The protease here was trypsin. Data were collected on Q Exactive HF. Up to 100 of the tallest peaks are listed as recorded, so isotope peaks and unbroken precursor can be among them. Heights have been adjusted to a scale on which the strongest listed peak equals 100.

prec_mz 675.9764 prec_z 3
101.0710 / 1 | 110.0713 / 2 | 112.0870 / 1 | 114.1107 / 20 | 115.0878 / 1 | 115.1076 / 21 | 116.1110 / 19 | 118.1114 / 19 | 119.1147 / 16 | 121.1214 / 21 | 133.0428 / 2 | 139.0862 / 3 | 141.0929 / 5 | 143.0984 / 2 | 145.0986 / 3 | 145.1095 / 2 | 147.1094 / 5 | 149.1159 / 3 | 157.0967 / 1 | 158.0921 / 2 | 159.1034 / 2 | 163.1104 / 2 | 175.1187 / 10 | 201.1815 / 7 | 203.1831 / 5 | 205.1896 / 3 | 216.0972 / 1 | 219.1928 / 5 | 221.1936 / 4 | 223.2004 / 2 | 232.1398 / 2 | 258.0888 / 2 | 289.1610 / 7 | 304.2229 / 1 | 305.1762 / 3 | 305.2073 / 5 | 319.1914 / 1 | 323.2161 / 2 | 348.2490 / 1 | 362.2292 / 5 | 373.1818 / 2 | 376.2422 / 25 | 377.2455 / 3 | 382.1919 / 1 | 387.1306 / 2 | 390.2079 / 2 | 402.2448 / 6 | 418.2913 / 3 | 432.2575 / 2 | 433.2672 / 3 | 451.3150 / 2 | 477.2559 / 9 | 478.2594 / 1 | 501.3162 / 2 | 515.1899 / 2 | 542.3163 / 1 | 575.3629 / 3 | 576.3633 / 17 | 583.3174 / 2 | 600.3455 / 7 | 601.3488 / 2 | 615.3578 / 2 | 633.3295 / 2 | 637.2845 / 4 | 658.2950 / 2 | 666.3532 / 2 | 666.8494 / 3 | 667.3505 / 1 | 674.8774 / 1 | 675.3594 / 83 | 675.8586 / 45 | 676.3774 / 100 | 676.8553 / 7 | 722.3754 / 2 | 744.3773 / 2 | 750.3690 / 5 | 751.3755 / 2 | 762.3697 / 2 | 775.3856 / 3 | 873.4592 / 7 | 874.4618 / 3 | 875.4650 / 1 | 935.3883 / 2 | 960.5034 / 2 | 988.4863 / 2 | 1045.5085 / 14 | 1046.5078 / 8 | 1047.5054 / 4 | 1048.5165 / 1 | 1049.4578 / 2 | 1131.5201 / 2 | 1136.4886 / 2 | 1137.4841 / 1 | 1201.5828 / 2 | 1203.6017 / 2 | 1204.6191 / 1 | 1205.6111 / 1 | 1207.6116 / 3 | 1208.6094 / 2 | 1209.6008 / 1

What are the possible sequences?
[iTRAQ8plex]-APC[Carbamidomethyl]EQSNC[Carbamidomethyl]C[Carbamidomethyl]NVLGGR (secure, 99%)

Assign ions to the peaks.
ion	m/z
Imm-Q	101.07
Imm-R-NH3	112.09
reporter ion	114.11
reporter ion	115.11
reporter ion	116.11
reporter ion	118.11
reporter ion	119.11
reporter ion	121.12
Imm-C(cam)	133.04
y1-NH3	158.09
y1	175.12
y2	232.14
y3	289.16
y4	402.24
y5	501.32
y6	615.36
b3	633.33
b4	762.37
y7	775.39
y9	1049.46
y10	1136.49
y10 iso1	1137.48

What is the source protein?
Uncharacterized protein (C7M84_024888, A0A423TZQ4), residues 449 to 463.

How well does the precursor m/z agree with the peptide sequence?
The calculated m/z comes out at 675.9784, for an error of -2.9 ppm.

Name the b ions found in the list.
b3 and b4.

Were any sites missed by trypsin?
None.